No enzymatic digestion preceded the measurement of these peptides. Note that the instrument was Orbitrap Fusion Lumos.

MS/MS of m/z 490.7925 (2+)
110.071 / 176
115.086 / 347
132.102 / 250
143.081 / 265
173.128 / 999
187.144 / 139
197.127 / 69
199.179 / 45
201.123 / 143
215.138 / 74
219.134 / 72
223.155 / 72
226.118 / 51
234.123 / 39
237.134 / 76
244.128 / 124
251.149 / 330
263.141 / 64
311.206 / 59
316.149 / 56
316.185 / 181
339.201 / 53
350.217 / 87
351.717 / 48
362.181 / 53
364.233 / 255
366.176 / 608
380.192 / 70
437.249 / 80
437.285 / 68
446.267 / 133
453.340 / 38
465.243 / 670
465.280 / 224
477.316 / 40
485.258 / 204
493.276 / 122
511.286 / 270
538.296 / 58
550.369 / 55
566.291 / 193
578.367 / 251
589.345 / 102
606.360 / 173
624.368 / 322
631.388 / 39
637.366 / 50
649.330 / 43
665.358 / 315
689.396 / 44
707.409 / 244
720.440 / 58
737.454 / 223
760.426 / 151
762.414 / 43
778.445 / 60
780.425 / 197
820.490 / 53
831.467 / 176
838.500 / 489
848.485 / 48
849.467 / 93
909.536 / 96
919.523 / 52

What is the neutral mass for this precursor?
The calculation (m/z − 1.00728) × 2 returns 979.570 Da.

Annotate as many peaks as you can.
* 838.50 = y7
* 115.09 = a2
* 624.37 = y5
* 511.29 = y4
* 143.08 = b2
* 364.23 = internal-LLH
* 132.10 = y1
* 465.28 = internal-TLLH
* 737.45 = y6
* 831.47 = b8-H2O
* 110.07 = Imm-H
* 606.36 = y5-H2O
* 446.27 = y8-H2O^2
* 244.13 = b3
* 493.28 = y4-H2O
* 589.35 = b6-H2O
* 909.54 = y8
* 380.19 = internal-HLE
* 720.44 = b7
* 820.49 = y7-H2O
* 362.18 = internal-HLE-H2O
* 339.20 = b4-H2O
* 226.12 = b3-H2O
* 351.72 = b7-H2O^2
* 477.32 = internal-LLHL

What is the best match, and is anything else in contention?
1) AATLLHLEL (very strong, 99%)

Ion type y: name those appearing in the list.
y1, y4, y5, y6, y7 and y8.

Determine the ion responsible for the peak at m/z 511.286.
m/z 511.286: y4, the last 4 residues (HLEL), charge 1+.

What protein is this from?
Leucine-rich repeat-containing protein 14 (LRRC14, Q15048, Homo sapiens), residues 364 to 372.